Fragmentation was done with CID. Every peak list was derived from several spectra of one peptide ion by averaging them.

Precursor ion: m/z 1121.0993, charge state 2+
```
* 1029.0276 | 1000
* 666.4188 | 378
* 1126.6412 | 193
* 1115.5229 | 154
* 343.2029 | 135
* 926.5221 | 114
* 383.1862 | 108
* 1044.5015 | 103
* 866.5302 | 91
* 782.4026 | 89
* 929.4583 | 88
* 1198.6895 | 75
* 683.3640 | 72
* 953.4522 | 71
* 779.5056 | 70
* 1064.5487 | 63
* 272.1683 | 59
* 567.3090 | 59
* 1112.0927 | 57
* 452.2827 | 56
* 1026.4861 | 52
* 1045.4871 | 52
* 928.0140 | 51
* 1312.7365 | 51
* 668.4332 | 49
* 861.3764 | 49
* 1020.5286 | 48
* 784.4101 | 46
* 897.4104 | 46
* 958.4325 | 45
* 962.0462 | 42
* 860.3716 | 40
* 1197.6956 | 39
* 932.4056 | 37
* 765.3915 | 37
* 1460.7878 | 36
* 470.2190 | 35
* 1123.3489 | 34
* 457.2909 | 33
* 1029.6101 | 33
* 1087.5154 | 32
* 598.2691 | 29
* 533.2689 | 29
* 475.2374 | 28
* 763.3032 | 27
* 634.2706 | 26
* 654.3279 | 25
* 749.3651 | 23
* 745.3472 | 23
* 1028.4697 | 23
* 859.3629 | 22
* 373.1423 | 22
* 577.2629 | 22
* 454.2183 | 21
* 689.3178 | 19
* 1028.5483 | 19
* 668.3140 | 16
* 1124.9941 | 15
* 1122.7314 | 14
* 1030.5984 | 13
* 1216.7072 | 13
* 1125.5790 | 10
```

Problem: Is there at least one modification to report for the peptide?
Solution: No, none to report.

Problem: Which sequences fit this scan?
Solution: IAPGLDSQFDAPYSLPLLAPR
How sure: 0.99

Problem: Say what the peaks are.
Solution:
| m/z | ion |
|---|---|
| 272.1683 | y2 |
| 343.2029 | y3 |
| 383.1862 | int. PGLD |
| 452.2827 | b5 |
| 470.2190 | int. PGLDS |
| 567.3090 | b6 |
| 598.2691 | int. PGLDSQ |
| 654.3279 | b7 |
| 666.4188 | y6 |
| 765.3915 | b8-NH3 |
| 779.5056 | y7 |
| 782.4026 | b8 |
| 866.5302 | y8 |
| 929.4583 | b9 |
| 1020.5286 | y19-NH3^2 |
| 1026.4861 | b10-H2O |
| 1029.0276 | y19^2 |
| 1029.6101 | y9 |
| 1030.5984 | y9 M+1 |
| 1044.5015 | b10 |
| 1064.5487 | y20^2 |
| 1087.5154 | a11 |
| 1112.0927 | precursor-H2O^2 |
| 1115.5229 | b11 |
| 1126.6412 | y10 |
| 1197.6956 | y11 |
| 1312.7365 | y12 |